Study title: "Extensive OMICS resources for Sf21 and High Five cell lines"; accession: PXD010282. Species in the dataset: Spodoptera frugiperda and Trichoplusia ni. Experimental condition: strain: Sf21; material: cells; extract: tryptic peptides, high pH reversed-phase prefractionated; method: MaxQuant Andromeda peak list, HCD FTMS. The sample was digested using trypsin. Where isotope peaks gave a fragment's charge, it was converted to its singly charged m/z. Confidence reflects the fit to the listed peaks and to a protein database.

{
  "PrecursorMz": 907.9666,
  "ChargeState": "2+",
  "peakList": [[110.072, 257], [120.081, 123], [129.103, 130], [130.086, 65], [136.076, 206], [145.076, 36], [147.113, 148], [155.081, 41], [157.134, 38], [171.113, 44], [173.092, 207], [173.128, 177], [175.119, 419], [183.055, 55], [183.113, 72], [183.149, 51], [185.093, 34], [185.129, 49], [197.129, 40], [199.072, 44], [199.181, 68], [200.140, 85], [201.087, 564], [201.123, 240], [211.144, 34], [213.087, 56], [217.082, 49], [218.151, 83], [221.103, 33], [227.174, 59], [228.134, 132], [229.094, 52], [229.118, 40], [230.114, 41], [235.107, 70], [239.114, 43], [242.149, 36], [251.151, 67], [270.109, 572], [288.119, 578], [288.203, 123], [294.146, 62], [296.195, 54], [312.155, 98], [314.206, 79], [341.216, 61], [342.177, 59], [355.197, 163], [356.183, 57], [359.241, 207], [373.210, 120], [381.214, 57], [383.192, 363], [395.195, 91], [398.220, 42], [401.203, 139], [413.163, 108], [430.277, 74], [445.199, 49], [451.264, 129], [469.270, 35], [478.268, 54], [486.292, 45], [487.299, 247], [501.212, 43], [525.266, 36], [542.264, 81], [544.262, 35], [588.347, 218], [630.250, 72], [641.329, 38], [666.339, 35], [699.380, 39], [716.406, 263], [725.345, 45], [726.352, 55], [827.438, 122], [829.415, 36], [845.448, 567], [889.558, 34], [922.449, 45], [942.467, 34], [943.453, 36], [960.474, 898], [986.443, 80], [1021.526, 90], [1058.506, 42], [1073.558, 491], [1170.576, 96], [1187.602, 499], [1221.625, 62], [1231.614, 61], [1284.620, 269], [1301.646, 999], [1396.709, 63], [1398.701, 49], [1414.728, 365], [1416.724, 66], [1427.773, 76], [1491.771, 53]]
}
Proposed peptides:
1. AESLLNNLDEQTGAALR (confidence 0.99)
Modified residues: none
Chemical formula: C75H127N23O29
Error: +0.9 ppm
Intensity explained: 73%
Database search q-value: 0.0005
Stretches of unproven order: A1-E2
Assigned peaks: [(157.134, "int AL-CO"), (173.092, "a2"), (173.128, "int SL-CO"), (175.119, "y1"), (183.113, "int SL-H2O"), (185.129, "int AL"), (199.072, "int ES-H2O"), (199.181, "int LL-CO"), (200.140, "int LN-CO"), (201.087, "b2"), (201.123, "int SL"), (217.082, "int ES"), (227.174, "int LL"), (228.134, "int LN"), (229.094, "int NN"), (229.118, "int LD"), (230.114, "int QT"), (270.109, "b3-H2O"), (288.119, "b3"), (288.203, "y2"), (296.195, "int SLL-H2O"), (314.206, "int SLL"), (341.216, "int LLN"), (342.177, "int LNN"), (359.241, "y3"), (373.210, "a4"), (383.192, "b4-H2O"), (401.203, "b4"), (430.277, "y4"), (487.299, "y5"), (588.347, "y6"), (699.380, "y7-NH3"), (716.406, "y7"), (725.345, "b7-NH3"), (827.438, "y8-H2O"), (845.448, "y8"), (942.467, "y9-H2O"), (943.453, "y9-NH3"), (960.474, "y9"), (1073.558, "y10"), (1170.576, "y11-NH3"), (1187.602, "y11"), (1284.620, "y12-NH3"), (1301.646, "y12"), (1396.709, "y13-H2O"), (1414.728, "y13")]